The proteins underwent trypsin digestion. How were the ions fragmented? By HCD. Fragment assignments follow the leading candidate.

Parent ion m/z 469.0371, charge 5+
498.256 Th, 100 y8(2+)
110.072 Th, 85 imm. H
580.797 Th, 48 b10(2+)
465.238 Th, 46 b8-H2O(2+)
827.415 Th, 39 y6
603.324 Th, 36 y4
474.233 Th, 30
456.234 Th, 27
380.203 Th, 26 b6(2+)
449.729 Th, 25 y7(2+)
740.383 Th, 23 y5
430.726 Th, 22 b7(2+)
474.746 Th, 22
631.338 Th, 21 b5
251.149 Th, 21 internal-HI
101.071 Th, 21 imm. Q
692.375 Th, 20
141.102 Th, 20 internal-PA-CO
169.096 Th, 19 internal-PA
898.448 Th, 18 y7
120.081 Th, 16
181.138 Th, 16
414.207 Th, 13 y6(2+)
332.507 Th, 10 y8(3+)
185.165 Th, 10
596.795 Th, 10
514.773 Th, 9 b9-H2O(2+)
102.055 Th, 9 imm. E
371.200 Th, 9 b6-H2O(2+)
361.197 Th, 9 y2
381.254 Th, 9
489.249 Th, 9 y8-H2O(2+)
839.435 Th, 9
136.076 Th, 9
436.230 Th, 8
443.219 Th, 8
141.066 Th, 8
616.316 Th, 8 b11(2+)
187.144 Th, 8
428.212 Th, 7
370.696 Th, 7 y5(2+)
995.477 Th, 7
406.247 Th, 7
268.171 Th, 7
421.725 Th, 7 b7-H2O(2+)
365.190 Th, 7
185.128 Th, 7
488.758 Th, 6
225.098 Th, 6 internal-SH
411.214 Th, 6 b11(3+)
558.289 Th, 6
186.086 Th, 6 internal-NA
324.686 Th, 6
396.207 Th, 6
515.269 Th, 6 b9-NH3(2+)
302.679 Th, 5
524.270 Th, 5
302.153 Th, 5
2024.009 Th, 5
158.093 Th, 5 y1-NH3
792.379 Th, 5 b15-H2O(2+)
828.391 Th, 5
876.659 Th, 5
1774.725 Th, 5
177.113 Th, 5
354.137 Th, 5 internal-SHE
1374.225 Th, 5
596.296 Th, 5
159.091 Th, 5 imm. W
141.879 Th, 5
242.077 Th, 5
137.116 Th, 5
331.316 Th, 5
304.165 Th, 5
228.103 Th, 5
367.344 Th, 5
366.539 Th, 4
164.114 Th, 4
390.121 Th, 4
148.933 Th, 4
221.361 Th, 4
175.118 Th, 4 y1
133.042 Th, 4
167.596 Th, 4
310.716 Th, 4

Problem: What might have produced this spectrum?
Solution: RHISHQTSVNADPASHEIWR
Est. probability: 99%

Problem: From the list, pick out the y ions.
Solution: y1, y2, y4, y5, y6, y7 and y8.

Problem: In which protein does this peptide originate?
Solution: Sphingomyelin phosphodiesterase 4 (SMPD4, Q9NXE4), residues 278 to 297.

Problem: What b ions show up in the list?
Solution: b5, b6, b7, b10 and b11.